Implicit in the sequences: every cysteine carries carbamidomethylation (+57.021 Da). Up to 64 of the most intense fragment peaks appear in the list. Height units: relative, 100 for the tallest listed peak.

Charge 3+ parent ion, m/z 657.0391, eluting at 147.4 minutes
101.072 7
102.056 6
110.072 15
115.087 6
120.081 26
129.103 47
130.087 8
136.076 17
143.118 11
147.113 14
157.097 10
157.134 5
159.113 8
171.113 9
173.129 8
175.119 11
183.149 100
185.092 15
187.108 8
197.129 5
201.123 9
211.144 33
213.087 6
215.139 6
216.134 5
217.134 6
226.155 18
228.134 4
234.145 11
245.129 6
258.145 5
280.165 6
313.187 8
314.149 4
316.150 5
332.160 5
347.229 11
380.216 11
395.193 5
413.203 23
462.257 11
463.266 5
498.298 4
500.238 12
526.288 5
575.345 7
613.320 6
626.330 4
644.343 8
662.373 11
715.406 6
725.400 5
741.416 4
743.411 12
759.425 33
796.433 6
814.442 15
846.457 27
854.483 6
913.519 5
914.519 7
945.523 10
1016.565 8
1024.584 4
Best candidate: PIPKSPFSVAVSPSLDLSK
ID confidence: high
Modified residues: none
Chemical formula: C91H149N21O27
Organism: Homo sapiens
Order not fixed by the main ion series: P1-I2, P3-S8
Peaks accounted for: 183.149 -> a2, 129.103 -> y1-H2O, 759.425 -> y7, 211.144 -> b2, 846.457 -> y8, 120.081 -> immonium F, 413.203 -> PSLD internal, 226.155 -> PK internal, 185.092 -> SP internal, 147.113 -> y1, 234.145 -> y2, 462.257 -> y4, 347.229 -> y3, 380.216 -> y7++, 662.373 -> y6, 143.118 -> VA-CO internal, 945.523 -> y9, 157.097 -> SP-CO internal, 201.123 -> SL internal, 171.113 -> VA internal, 313.187 -> PKS internal, 187.108 -> SV internal, 1016.565 -> y10, 173.129 -> SL-CO internal, 130.087 -> y1-NH3, 644.343 -> PKSPFS internal, 159.113 -> SV-CO internal, 575.345 -> y5, 217.134 -> PF-CO internal, 613.320 -> PSLDLS internal, 854.483 -> b8, 245.129 -> PF internal, 316.150 -> SLD internal, 332.160 -> SPF internal, 258.145 -> SVA internal, 526.288 -> PSLDL internal, 216.134 -> y2-H2O, 1024.584 -> b10, 314.149 -> SPF-H2O internal, 741.416 -> y7-H2O

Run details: Organism(s): Homo sapiens. The sample: material: peripheral blood mononuclear cells; treatment: inflammatory stimulation plus dexamethasone; extract: nuclear proteins; method: Q Exactive LC-MS/MS. The data were collected using HCD fragmentation.